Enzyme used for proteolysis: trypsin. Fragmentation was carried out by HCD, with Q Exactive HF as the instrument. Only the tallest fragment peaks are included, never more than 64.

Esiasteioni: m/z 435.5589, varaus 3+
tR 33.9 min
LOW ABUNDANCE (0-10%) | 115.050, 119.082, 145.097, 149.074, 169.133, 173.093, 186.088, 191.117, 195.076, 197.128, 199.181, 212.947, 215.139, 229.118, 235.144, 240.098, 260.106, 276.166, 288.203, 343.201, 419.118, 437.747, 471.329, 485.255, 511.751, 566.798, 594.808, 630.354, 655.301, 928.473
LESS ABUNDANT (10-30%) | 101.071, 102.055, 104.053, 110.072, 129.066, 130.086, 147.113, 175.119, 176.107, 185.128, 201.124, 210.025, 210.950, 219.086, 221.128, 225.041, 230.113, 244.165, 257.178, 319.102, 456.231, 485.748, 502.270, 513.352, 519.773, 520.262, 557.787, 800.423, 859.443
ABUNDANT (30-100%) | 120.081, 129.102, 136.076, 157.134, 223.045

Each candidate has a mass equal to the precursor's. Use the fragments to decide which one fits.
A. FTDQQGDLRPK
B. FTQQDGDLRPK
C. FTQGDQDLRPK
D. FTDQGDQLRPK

B.

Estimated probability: 99%
Fragment annotation:
101.071  imm(Q)
120.081  imm(F)
129.102  y1-H2O+
130.086  y1-NH3+
147.113  y1+
221.128  a2+
244.165  y2+
257.178  y4++
343.201  y6++
456.231  y8-NH3++
513.352  y4+
519.773  y9-H2O++
520.262  y9-NH3++
800.423  y7+
928.473  y8+